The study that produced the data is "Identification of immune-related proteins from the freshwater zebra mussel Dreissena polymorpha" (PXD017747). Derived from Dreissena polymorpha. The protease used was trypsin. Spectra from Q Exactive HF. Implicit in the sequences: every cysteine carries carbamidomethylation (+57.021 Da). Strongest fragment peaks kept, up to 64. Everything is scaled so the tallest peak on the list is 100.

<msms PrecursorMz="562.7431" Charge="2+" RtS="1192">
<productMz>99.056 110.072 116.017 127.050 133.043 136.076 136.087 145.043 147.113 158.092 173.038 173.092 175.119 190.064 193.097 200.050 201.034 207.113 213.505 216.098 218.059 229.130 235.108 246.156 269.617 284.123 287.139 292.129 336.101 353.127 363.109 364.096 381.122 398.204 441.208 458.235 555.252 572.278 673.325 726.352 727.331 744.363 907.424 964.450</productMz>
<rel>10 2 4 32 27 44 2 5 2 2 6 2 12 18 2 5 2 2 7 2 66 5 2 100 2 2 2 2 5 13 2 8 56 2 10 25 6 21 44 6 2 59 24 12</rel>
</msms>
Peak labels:
175.119  y1
246.156  y2
458.235  y4
572.278  y5
673.325  y6
744.363  y7
907.424  y8
964.450  y9
218.059  b2
381.122  b3
158.092  y1-NH3
229.130  y2-NH3
441.208  y4-NH3
555.252  y5-NH3
726.352  y7-H2O
727.331  y7-NH3
200.050  b2-H2O
363.109  b3-H2O
133.043  a1
190.064  a2
353.127  a3
173.092  int AT
207.113  int YA-CO
216.098  int TN
235.108  int YA
284.123  int PDA
292.129  int GYA
136.076  immonium Y
Matches:
#1 CGYATNPDAR | 0.99
Mods: only the fixed ones; Protein: EF-hand domain-containing protein (DPMN_078217, A0A9D4BQB1); Species: Dreissena polymorpha; Precursor neutral mass: 1123.472 Da